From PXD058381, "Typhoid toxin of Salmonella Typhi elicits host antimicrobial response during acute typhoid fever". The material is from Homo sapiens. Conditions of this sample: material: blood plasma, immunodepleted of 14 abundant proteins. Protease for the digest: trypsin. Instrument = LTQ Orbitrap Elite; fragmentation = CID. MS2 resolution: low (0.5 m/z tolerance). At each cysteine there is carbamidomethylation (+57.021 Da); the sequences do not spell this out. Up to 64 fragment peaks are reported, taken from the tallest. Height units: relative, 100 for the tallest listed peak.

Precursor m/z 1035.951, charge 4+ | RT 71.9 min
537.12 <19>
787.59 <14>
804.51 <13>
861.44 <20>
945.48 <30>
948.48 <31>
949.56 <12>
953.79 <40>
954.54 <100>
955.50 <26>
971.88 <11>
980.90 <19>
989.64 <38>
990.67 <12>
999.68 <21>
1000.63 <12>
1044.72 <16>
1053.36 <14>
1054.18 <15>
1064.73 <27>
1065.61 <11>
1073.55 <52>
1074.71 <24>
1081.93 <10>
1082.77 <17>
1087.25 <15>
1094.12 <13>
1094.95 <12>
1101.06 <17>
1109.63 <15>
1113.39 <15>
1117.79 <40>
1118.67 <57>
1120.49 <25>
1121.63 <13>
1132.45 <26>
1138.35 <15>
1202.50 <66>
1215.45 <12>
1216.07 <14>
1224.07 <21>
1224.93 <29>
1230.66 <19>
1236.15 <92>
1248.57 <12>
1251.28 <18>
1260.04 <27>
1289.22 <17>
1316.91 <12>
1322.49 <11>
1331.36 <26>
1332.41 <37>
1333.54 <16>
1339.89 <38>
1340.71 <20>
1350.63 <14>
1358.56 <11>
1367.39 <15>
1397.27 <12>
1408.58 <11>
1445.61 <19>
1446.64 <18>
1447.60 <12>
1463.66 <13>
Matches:
#1 QLYDHMIDDSMICAGNLQKPGQDTCQGDSGGPLTCEK picked at isotope +1 | 50%
#2 Q[+0.9840]LYDHMIDDSMICAGNLQKPGQDTCQGDSGGPLTCEK | 30%
#3 other | 20%
Measured neutral mass: 4139.775 Da (M+1 peak)
Labelled peaks, taking the likeliest candidate:
537.12 <19> y_4+
787.59 <14> unknown
804.51 <13> y_7+
861.44 <20> y_8+
945.48 <30> unknown
948.48 <31> y_9+
949.56 <12> y_9+ 13C
953.79 <40> y_18++
954.54 <100> unknown
955.50 <26> unknown
971.88 <11> unknown
980.90 <19> unknown
989.64 <38> b_17++
990.67 <12> unknown
999.68 <21> unknown
1000.63 <12> unknown
1044.72 <16> unknown
1053.36 <14> b_18++
1054.18 <15> unknown
1064.73 <27> unknown
1065.61 <11> unknown
1073.55 <52> unknown
1074.71 <24> unknown
1081.93 <10> y_20++
1082.77 <17> unknown
1087.25 <15> unknown
1094.12 <13> unknown
1094.95 <12> unknown
1101.06 <17> unknown
1109.63 <15> unknown
1113.39 <15> unknown
1117.79 <40> b_19++
1118.67 <57> unknown
1120.49 <25> y_11+
1121.63 <13> y_11+ 13C
1132.45 <26> unknown
1138.35 <15> unknown
1202.50 <66> unknown
1215.45 <12> unknown
1216.07 <14> unknown
1224.07 <21> y_23++
1224.93 <29> unknown
1230.66 <19> y_12-H2O+
1236.15 <92> unknown
1248.57 <12> y_12+
1251.28 <18> unknown
1260.04 <27> y_24++
1289.22 <17> unknown
1316.91 <12> unknown
1322.49 <11> unknown
1331.36 <26> unknown
1332.41 <37> unknown
1333.54 <16> unknown
1339.89 <38> y_25++
1340.71 <20> unknown
1350.63 <14> unknown
1358.56 <11> unknown
1367.39 <15> unknown
1397.27 <12> unknown
1408.58 <11> y_13+
1445.61 <19> b_12-NH3+
1446.64 <18> unknown
1447.60 <12> unknown
1463.66 <13> unknown